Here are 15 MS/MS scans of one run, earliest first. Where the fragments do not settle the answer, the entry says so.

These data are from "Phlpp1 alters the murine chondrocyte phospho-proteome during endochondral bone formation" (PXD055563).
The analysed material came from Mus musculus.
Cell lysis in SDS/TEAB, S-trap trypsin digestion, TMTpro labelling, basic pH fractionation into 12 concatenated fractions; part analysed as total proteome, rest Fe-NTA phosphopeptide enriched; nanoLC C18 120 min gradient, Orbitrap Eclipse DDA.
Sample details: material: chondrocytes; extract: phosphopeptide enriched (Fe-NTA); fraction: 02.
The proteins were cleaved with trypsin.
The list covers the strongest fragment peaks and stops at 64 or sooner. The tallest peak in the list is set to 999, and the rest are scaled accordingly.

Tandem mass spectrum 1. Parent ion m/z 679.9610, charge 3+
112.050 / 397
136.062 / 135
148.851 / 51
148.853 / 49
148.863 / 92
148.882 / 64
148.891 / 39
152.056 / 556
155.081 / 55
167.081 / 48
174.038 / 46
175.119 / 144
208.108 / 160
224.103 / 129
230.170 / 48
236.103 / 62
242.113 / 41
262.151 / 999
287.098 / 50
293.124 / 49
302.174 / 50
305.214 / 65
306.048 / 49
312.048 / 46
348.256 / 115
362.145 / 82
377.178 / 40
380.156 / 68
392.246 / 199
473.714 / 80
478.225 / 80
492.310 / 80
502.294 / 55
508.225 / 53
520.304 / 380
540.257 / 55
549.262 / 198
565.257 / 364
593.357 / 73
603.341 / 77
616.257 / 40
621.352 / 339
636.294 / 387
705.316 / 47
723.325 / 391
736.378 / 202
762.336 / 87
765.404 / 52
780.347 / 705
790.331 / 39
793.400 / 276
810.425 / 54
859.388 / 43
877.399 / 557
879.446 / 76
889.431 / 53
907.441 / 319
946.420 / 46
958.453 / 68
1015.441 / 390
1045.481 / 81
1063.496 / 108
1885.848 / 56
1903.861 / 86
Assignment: (+304.21)-SQTN(+0.98)GNS(+79.97)SPGSASTDSR - strong
Matched peaks:
y1	175.119
y2	262.151
y3	377.178
y4	478.225
y5	565.257
y6	636.294
y7	723.325
y8	780.347
y9	877.399
b1	392.246
b2	520.304
b3	621.352
b4	736.378
b5	793.400
b6	907.441
y7-H2O	705.316
y8-H2O	762.336
y9-H2O	859.388
y10-H2O	946.420
y10-H2O(2+)	473.714
b2-H2O	502.294
b3-H2O	603.341
b6-H2O	889.431
b8-H3PO4	1063.496
a2	492.310
a3	593.357
a5	765.404
a6	879.446
int. PG	155.081
int. SPG-H2O	224.103
int. SPG	242.113
int. N(+0.98)GN	287.098
whole tag	305.214

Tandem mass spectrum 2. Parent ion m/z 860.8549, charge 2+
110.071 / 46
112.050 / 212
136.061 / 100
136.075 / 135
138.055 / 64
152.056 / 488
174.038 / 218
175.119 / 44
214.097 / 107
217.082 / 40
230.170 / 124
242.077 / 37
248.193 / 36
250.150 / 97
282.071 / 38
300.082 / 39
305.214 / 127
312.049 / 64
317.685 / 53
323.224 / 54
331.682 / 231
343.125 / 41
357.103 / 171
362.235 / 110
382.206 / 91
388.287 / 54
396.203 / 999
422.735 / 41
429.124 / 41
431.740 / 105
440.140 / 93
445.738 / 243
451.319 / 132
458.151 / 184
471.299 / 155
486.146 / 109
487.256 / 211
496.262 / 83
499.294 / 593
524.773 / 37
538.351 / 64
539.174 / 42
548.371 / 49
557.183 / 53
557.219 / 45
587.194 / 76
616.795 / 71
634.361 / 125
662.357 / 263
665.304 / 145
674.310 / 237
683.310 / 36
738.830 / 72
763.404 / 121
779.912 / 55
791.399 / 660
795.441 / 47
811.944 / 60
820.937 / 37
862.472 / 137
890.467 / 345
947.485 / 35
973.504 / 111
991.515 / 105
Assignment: (+304.21)-GHYEVTGS(+79.97)DDEAG - very strong
Matched peaks:
b1	362.235
b2	499.294
b3	662.357
b4	791.399
b5	890.467
b6	991.515
b6(2+)	496.262
b7(2+)	524.773
b6-H2O	973.504
b6-H2O(2+)	487.256
b9-H3PO4(2+)	616.795
b10-H3PO4(2+)	674.310
b11-H3PO4(2+)	738.830
a2	471.299
a3	634.361
a4	763.404
a5	862.472
immonium H	110.071
immonium Y	136.075
whole tag	305.214

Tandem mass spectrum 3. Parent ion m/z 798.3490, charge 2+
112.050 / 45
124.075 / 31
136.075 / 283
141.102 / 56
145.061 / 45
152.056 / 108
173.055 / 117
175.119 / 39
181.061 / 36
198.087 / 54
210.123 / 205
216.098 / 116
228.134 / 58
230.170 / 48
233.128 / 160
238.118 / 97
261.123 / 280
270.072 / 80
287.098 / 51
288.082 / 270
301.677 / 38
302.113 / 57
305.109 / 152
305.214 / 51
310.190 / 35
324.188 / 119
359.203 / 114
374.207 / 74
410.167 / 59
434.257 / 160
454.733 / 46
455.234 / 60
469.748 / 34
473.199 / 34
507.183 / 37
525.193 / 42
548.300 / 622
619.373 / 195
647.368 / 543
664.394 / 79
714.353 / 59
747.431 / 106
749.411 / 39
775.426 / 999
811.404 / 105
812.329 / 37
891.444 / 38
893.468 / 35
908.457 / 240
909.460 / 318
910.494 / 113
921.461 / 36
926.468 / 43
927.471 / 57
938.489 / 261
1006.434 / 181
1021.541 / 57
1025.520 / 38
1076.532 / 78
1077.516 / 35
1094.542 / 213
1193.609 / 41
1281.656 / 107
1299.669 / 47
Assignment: (+304.21)-ENVQYSS(+79.97)VNGD - strong
Matched peaks:
y3	305.109
b1	434.257
b2	548.300
b3	647.368
b4	775.426
b5	938.489
b6	1025.520
y2-H2O	173.055
y3-H2O	287.098
y3-NH3	288.082
y5-H3PO4	473.199
b5-NH3	921.461
b7-H3PO4	1094.542
b8-H3PO4	1193.609
a3	619.373
a4	747.431
a5	910.494
int. VQ	228.134
immonium Y	136.075
whole tag	305.214

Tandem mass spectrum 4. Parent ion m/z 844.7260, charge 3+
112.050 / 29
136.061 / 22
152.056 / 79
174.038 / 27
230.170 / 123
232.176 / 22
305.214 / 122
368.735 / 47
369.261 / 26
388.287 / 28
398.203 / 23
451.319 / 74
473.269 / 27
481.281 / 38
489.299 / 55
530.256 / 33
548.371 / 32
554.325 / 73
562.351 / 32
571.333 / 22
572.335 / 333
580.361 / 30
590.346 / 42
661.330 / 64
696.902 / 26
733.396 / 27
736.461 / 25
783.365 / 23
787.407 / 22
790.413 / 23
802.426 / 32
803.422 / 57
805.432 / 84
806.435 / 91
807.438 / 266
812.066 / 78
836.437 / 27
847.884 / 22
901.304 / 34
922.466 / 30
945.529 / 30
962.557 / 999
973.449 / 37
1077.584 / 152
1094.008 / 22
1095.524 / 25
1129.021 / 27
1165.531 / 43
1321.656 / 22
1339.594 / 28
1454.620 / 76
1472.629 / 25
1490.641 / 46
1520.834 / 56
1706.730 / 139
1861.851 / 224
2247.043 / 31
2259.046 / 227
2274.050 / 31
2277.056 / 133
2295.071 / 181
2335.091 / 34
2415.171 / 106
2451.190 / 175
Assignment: (+304.21)-PST(+79.97)PAEEDEDDPEREK(+304.21) - very strong
Matched peaks:
y1	451.319
y2	580.361
y3	736.461
y3(2+)	368.735
y5	962.557
y6	1077.584
y8	1321.656
y8(2+)	661.330
y10(2+)	783.365
y11(2+)	847.884
b2	489.299
y2-H2O	562.351
y5-NH3	945.529
y5-NH3(2+)	473.269
y14-H3PO4(2+)	973.449
b3-H3PO4	572.335
b11-H3PO4	1472.629
precursor-H3PO4(3+)	812.066
whole tag	305.214

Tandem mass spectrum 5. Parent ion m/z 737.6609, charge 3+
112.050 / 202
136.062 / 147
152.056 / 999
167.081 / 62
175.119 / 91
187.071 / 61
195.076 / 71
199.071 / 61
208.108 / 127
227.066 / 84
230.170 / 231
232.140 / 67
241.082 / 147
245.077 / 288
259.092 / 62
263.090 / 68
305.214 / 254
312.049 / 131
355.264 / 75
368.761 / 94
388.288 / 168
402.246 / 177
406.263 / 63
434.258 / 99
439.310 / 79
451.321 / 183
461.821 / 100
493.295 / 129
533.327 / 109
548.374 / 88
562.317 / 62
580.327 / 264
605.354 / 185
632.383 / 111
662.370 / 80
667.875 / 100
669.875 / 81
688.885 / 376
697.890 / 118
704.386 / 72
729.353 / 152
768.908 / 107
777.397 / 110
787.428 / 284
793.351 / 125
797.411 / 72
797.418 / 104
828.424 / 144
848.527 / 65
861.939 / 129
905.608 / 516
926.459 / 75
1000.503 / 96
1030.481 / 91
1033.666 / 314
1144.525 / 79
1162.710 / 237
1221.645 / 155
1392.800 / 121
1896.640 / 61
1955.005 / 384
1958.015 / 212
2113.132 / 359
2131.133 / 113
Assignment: (+304.21)-TSSSS(+79.97)PANSDVEM(+15.99)DGIGR as its M+1 isotope - weak / (+304.21)-TSSS(+79.97)SPANSDVEM(+15.99)DGIGR as its M+1 isotope - very weak / (+304.21)-TSSSSPANS(+79.97)DVEM(+15.99)DGIGR as its M+1 isotope - very weak
Matched peaks for the first candidate:
y1	175.119
y2	232.140
y4	402.246
y7	793.351
b1	406.263
b2	493.295
b3	580.327
y7-CH4SO	729.353
y8-CH4SO	828.424
y10-CH4SO	1030.481
y11-CH4SO	1144.525
b3-H2O	562.317
whole tag	305.214

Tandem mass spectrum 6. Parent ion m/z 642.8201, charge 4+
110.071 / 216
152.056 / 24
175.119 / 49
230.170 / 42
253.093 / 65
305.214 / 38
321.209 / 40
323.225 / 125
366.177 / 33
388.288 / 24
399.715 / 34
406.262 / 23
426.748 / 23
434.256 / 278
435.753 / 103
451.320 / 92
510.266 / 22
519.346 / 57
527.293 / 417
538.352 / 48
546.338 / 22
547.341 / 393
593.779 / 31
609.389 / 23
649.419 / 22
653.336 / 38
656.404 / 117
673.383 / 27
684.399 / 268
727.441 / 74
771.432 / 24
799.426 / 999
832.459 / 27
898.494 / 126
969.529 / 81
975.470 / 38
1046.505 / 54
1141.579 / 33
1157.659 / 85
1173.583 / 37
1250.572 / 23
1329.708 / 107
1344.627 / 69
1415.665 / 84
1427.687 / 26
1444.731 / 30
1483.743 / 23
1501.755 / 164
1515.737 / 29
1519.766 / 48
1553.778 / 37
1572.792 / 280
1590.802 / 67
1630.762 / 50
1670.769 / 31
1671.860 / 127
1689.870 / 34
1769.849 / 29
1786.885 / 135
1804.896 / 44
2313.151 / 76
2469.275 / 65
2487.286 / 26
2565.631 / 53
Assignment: (+304.21)-EIHDVAGDGDSLGSPGPTRSPSL - moderate
Matched peaks:
y19	1769.849
b1	434.256
b2	547.341
b3	684.399
b4	799.426
b5	898.494
b6	969.529
b8	1141.579
a1	406.262
a2	519.346
a3	656.404
a4	771.432
int. HD	253.093
int. IHD	366.177
immonium H	110.071
whole tag	305.214

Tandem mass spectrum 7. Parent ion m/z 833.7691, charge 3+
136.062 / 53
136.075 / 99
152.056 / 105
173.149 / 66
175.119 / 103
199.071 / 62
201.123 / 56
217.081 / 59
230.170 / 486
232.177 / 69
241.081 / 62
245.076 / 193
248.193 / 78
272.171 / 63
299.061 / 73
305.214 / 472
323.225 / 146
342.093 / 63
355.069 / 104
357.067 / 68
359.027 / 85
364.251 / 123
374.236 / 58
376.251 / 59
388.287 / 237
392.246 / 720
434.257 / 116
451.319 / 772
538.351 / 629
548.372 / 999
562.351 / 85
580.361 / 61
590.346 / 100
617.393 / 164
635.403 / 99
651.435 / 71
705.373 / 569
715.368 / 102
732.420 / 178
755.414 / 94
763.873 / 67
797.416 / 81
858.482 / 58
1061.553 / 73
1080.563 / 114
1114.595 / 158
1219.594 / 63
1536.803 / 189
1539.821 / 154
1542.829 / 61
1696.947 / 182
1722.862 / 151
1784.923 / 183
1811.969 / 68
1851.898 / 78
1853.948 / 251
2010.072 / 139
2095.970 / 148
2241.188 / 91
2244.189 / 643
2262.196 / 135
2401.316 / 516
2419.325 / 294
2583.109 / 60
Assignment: (+304.21)-SPTN(+0.98)STGT(+79.97)WK(+304.21)DSPK(+304.21) - weak
Matched peaks:
y1	451.319
y2	548.372
y3	635.403
b1	392.246
b3	590.346
b4	705.373
y3-H2O	617.393
y4-H2O	732.420
y10-H3PO4	1696.947
y11-H3PO4	1811.969
y13-H3PO4	2010.072
b9-H3PO4	1219.594
b12-H3PO4	1853.948
a1	364.251
a3	562.351
whole tag	305.214

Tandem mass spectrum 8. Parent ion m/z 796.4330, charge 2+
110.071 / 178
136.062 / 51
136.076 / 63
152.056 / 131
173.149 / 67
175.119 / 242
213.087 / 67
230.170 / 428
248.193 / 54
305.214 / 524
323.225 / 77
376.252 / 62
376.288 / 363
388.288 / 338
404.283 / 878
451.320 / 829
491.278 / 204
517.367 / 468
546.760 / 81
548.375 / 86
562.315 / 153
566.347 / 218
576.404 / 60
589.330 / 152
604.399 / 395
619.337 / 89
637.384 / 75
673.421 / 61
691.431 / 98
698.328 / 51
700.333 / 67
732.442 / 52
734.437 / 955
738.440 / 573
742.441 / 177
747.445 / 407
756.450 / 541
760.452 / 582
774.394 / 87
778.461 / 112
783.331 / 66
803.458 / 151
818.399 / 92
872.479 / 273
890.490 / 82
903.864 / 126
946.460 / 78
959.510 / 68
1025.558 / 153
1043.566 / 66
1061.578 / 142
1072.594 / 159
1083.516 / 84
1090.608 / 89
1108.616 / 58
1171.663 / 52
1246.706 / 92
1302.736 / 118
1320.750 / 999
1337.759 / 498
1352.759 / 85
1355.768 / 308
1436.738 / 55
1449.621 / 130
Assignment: (+304.21)-VLSSS(+79.97)PADK(+304.21) - very strong
Matched peaks:
y1	451.320
y2	566.347
y3	637.384
y4	734.437
b1	404.283
b2	517.367
b3	604.399
b4	691.431
y5-H3PO4	803.458
y6-H3PO4	890.490
y8-H3PO4	1090.608
b4-H2O	673.421
b5-H3PO4	760.452
b8-H3PO4	1043.566
a1	376.288
a3	576.404
precursor-H3PO4(2+)	747.445
whole tag	305.214

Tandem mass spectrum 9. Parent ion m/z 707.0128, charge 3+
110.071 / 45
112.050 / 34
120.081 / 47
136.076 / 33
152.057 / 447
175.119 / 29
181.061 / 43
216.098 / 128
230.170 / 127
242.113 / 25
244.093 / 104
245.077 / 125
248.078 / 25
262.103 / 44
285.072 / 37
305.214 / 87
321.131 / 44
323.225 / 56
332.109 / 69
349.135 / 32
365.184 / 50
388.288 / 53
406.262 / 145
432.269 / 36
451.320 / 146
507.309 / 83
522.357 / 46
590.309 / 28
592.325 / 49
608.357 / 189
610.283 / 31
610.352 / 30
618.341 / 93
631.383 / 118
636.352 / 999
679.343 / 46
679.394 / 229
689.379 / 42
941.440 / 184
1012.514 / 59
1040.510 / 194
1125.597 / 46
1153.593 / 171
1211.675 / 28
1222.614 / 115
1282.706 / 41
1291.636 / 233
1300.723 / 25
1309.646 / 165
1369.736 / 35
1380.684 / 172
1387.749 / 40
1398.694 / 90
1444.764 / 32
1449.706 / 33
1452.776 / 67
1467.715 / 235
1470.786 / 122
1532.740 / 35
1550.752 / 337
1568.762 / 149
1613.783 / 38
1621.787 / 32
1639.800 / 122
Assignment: (+304.21)-TRS(+79.97)PDVISSASTALSQD - very strong
Matched peaks:
y2	262.103
y3	349.135
b1	406.262
b3(2+)	365.184
b5	941.440
b6	1040.510
b7	1153.593
b10	1398.694
y2-H2O	244.093
y2-NH3	245.077
y3-NH3	332.109
b3-H3PO4	631.383
b8-H2O	1222.614
b9-H2O	1309.646
b10-H3PO4	1300.723
b10-H2O	1380.684
b11-H3PO4	1387.749
b11-H2O	1467.715
b12-H2O	1568.762
b13-H2O	1639.800
a6	1012.514
a7	1125.597
whole tag	305.214

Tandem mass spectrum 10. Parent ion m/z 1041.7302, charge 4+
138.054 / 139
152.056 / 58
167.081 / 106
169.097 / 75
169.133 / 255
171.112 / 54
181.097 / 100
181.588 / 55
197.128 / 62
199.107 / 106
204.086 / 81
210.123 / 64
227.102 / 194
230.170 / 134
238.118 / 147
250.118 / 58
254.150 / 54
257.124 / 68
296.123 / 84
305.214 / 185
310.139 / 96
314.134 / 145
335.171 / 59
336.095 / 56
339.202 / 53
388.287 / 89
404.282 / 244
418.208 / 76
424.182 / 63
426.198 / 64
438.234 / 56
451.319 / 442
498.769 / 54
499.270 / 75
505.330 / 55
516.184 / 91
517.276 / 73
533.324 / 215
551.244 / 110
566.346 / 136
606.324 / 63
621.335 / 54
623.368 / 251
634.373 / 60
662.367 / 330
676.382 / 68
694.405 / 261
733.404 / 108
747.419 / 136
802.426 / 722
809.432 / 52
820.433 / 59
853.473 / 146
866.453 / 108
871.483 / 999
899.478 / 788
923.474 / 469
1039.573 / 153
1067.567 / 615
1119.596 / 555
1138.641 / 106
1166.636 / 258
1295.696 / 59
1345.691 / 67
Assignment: (+304.21)-VEEAS(+79.97)PPAVQQPTDPAS(+79.97)PTVATT(+79.97)PEPVGGDAGDK(+304.21) - weak / (+304.21)-VEEAS(+79.97)PPAVQQPT(+79.97)DPAS(+79.97)PTVATTPEPVGGDAGDK(+304.21) - very weak / (+304.21)-VEEAS(+79.97)PPAVQQPTDPAS(+79.97)PT(+79.97)VATTPEPVGGDAGDK(+304.21) - very weak / (+304.21)-VEEAS(+79.97)PPAVQQPTDPAS(+79.97)PTVAT(+79.97)TPEPVGGDAGDK(+304.21) - very weak
Matched peaks for the first candidate:
y1	451.319
y2	566.346
y3	623.368
y4	694.405
y5	809.432
y6	866.453
y7	923.474
y9	1119.596
y11	1345.691
b1	404.282
b2	533.324
b3	662.367
b4	733.404
b5-H3PO4	802.426
b6-H3PO4	899.478
b8-H3PO4	1067.567
b9-H3PO4	1166.636
a2	505.330
a3	634.373
int. PA	169.097
int. PV-CO	169.133
int. AV	171.112
int. PT-H2O	181.097
int. PV	197.128
int. PT	199.107
int. PE	227.102
int. PVG	254.150
int. QQ	257.124
int. PTD-H2O	296.123
int. PTD	314.134
int. AS(+79.97)P	336.095
int. PVGGD	426.198
int. PPAVQQ	621.335
whole tag	305.214

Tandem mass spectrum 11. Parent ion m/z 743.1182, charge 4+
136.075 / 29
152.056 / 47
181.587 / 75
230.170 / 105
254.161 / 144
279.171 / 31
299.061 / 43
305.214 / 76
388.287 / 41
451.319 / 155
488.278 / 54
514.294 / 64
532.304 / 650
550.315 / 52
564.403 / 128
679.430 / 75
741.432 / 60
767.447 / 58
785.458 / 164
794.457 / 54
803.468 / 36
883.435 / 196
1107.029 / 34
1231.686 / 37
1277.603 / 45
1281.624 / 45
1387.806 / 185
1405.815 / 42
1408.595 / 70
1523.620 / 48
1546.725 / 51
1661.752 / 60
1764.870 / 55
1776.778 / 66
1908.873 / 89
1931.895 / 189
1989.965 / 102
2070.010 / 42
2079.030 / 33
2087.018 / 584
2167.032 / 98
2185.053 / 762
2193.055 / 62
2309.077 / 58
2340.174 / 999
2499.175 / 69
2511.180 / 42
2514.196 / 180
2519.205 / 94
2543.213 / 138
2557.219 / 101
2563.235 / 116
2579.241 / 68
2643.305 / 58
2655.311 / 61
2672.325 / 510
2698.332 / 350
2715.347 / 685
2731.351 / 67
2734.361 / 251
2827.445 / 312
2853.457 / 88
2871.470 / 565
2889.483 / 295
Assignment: no confident match

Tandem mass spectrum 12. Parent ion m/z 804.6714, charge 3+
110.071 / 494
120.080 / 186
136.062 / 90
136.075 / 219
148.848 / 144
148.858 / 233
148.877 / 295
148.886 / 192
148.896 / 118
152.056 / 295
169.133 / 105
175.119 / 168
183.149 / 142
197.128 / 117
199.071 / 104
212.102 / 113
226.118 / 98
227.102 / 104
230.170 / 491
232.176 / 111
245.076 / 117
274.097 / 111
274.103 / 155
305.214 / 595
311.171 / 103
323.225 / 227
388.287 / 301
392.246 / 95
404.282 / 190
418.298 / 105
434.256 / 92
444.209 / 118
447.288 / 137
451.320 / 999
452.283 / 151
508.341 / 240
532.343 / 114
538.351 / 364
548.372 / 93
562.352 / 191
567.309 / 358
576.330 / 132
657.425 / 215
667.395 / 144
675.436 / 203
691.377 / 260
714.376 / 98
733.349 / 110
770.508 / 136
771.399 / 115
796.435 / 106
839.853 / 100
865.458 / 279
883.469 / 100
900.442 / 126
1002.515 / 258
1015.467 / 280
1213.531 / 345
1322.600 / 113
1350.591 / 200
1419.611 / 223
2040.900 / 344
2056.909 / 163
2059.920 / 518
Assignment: (+304.21)-FDFGEDS(+79.97)EHS(+79.97)EESK(+304.21) as its M+1 isotope - very strong
Matched peaks:
y1	451.320
y2	538.351
y3	667.395
y4	796.435
b1	452.283
b2	567.309
b3	714.376
b4	771.399
b5	900.442
b6	1015.467
y5-H3PO4	865.458
y6-H3PO4	1002.515
b8-H3PO4	1213.531
b9-H3PO4	1350.591
immonium H	110.071
immonium F	120.080
whole tag	305.214

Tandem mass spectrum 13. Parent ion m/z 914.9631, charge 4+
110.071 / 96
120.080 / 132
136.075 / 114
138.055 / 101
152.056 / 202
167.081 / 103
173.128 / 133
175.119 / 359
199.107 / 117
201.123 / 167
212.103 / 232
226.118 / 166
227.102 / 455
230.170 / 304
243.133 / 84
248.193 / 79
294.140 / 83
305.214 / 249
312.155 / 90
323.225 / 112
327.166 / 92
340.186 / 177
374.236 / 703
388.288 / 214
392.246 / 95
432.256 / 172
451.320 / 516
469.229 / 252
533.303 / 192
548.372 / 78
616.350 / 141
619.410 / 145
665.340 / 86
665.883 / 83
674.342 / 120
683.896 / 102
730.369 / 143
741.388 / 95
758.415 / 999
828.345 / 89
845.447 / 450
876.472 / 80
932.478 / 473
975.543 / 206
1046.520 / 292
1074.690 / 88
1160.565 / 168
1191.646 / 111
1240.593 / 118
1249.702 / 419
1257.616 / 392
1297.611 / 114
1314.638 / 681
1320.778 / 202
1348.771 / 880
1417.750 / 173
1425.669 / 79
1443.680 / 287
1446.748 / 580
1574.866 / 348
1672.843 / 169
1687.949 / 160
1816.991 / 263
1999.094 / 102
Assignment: (+304.21)-SPGSN(+0.98)SK(+304.21)VPEIEVT(+79.97)VEGPNNSSPQTSAVR - strong
Matched peaks:
y1	175.119
y4	432.256
y5	533.303
y7	758.415
y8	845.447
y9	932.478
y10	1046.520
y11	1160.565
y12	1257.616
y13	1314.638
y14	1443.680
b1	392.246
b8(2+)	683.896
y7-NH3	741.388
y12-NH3	1240.593
y13-NH3	1297.611
y14-H2O	1425.669
b5-H2O	730.369
b7-H2O	1249.702
b8-H2O	1348.771
b10-H2O	1574.866
b11-H2O	1687.949
b12-H2O	1816.991
int. PE-CO	199.107
int. PN	212.103
int. PQ	226.118
int. PE	227.102
int. EI	243.133
int. PQT	327.166
int. PEI	340.186
int. PEIE	469.229
int. SK(+304.21)V	619.410
int. PGSN(+0.98)SK(+304.21)	876.472
whole tag	305.214

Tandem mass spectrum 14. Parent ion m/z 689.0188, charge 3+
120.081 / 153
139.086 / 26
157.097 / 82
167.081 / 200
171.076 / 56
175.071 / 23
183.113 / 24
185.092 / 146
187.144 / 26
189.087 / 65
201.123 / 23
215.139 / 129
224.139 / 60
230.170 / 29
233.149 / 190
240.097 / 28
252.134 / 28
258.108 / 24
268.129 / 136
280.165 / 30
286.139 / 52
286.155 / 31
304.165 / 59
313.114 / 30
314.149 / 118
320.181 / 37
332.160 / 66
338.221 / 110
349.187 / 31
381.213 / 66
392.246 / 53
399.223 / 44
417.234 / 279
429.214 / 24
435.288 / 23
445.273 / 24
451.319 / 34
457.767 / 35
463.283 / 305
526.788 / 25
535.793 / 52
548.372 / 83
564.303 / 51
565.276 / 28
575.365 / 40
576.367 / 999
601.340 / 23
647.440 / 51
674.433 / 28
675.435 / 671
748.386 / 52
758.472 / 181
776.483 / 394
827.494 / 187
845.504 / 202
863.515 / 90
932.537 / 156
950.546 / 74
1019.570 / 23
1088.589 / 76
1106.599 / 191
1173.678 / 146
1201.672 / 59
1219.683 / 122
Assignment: (+304.21)-SALVTSSSS(+79.97)LPSFPSTL - weak / (+304.21)-SALVTSSS(+79.97)SLPSFPSTL - very weak
Matched peaks for the first candidate:
y2	233.149
y3	320.181
y4	417.234
y5	564.303
y7	748.386
b1	392.246
b2	463.283
b3	576.367
b4	675.435
b5	776.483
b6	863.515
b7	950.546
y2-H2O	215.139
y4-H2O	399.223
b2-H2O	445.273
b5-H2O	758.472
b6-H2O	845.504
b7-H2O	932.537
b8-H2O	1019.570
b9-H3PO4	1106.599
b10-H3PO4	1219.683
a2	435.288
a3	548.372
a4	647.440
int. PS-CO	157.097
int. PS-H2O	167.081
int. TS-H2O	171.076
int. SS	175.071
int. VT-H2O	183.113
int. PS	185.092
int. TS	189.087
int. VT	201.123
int. PST-H2O	268.129
int. PST	286.139
int. PSF-H2O	314.149
int. PSF	332.160
int. PSFP	429.214
immonium F	120.081

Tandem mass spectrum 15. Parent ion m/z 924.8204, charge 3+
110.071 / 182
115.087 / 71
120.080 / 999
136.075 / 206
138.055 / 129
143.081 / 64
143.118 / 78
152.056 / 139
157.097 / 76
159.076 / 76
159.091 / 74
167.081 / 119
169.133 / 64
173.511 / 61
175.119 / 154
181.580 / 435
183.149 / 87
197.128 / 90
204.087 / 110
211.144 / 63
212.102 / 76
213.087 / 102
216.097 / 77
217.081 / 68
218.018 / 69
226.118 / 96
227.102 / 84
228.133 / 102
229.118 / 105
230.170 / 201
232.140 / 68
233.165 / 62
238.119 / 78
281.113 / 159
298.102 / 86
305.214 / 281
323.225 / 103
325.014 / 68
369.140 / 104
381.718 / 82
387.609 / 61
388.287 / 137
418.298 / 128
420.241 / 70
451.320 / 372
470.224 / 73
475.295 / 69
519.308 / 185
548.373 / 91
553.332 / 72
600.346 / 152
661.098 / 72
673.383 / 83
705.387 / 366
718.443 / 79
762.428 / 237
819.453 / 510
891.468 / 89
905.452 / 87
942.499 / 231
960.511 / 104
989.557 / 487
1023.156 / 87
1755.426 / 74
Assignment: (+304.21)-DLSAAGIGLLAAATQS(+79.97)LSM(+15.99)PASLGR as its M+1 isotope - very weak / (+304.21)-DLSAAGIGLLAAATQSLS(+79.97)M(+15.99)PASLGR as its M+1 isotope - very weak / (+304.21)-DLSAAGIGLLAAAT(+79.97)QSLSM(+15.99)PASLGR as its M+1 isotope - very weak
Matched peaks for the first candidate:
y1	175.119
y2	232.140
y6	600.346
b1	420.241
b5	762.428
b6	819.453
b8	989.557
b4-H2O	673.383
whole tag	305.214